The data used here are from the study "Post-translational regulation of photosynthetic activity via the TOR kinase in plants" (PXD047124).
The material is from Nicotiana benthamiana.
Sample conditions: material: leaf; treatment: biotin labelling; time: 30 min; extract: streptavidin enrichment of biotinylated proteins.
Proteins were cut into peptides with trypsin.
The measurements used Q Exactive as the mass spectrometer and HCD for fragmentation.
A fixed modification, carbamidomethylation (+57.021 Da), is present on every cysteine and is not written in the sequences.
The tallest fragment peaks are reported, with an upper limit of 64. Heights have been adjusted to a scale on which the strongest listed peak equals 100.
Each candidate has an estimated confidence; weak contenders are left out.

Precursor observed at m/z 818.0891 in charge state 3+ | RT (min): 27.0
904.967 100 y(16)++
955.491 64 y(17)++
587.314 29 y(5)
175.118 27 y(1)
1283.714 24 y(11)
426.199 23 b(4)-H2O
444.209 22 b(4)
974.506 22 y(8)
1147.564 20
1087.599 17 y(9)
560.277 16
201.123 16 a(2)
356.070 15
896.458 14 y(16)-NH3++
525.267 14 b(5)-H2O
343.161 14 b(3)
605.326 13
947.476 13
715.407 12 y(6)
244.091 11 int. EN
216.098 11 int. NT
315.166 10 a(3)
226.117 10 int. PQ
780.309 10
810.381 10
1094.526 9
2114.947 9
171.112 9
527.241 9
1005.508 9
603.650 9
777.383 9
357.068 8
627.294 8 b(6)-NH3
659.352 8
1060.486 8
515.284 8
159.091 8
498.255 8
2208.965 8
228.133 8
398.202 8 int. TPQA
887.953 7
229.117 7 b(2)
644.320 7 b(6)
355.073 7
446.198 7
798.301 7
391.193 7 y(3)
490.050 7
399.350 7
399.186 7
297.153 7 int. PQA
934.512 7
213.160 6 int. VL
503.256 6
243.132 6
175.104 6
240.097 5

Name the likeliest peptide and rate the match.
VENTVTPQADNPVLCVKPVTDR (confidence 0.99)

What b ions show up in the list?
b2, b3, b4 and b6.

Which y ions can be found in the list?
y1, y3, y5, y6, y8, y9, y11, y16 and y17.